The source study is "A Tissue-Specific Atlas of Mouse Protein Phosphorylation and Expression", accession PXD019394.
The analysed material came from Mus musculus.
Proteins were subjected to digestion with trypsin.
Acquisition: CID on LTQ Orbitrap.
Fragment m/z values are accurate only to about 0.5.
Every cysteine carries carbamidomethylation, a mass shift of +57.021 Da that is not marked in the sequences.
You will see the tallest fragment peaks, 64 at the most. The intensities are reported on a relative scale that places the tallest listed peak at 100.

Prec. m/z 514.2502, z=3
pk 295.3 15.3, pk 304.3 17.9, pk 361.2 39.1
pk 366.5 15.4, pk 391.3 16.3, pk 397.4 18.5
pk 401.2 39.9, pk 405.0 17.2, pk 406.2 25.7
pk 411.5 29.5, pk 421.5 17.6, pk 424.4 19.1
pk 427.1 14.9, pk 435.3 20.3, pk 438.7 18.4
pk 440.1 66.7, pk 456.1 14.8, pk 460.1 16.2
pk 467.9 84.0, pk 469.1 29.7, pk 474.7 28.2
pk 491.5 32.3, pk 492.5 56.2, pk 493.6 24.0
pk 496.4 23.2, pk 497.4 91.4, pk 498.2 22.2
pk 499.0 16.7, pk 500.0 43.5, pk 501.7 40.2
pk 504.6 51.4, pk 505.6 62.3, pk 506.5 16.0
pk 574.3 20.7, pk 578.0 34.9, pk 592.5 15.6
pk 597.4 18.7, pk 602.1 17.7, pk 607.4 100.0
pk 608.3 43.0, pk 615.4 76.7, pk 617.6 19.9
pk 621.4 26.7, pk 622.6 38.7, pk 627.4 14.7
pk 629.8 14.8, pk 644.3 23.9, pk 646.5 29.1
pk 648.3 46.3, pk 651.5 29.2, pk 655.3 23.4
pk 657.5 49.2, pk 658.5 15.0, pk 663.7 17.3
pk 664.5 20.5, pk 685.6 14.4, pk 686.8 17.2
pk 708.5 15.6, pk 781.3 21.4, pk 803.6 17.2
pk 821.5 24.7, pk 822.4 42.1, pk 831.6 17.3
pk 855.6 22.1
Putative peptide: VDSSN[Deamidated]GFLIDGYPR, probability 0.90
Monoisotopic mass: 1539.7205 Da | Mass error: +5.3 ppm | Matched intensity: 21% | Bonds covered: 5 of 13 | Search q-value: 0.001 | Protein match: Adenylate kinase isoenzyme 1 (Ak1, Q9R0Y5) | Precursor neutral mass: 1539.729 Da
Matched peaks: 411.5: b8 2+, 435.3: y3, 467.9: b9 2+, 492.5: y4, 493.6: y4 isotope, 607.4: y5, 608.3: y5 isotope, 708.5: b7, 821.5: b8